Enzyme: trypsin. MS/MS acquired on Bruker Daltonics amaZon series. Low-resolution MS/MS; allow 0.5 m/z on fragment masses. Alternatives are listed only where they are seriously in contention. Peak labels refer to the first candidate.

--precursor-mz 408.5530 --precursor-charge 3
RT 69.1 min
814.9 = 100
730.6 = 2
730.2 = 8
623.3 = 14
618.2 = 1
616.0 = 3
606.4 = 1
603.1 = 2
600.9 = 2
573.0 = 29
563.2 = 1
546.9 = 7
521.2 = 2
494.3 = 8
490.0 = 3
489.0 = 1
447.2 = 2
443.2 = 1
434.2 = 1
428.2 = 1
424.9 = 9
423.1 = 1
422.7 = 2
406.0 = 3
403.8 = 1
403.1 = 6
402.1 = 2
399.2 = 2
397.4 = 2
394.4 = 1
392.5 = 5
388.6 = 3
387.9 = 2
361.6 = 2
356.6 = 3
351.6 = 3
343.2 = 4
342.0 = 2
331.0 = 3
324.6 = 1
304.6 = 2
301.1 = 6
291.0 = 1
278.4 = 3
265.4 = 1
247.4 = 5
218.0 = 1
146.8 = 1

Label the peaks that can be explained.
331.0 [y3 +IAK] | 494.3 [y4 +Y] | 623.3 [y5 +E] | 361.6 [y6++ +V] | 546.9 [y9++ +KEL] | 301.1 [b5++] | 730.2 [b6 +E] | 356.6 [b6-H2O++]

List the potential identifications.
MKELVEYIAK
Chance of being right: 99%
Other possibilities: none

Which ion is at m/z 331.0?
It is y3 at m/z 331.0: the last 3 residues (IAK), charge 1+.

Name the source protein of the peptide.
RNA-binding protein KhpA (khpA, K0NNB4), residues 1 to 10.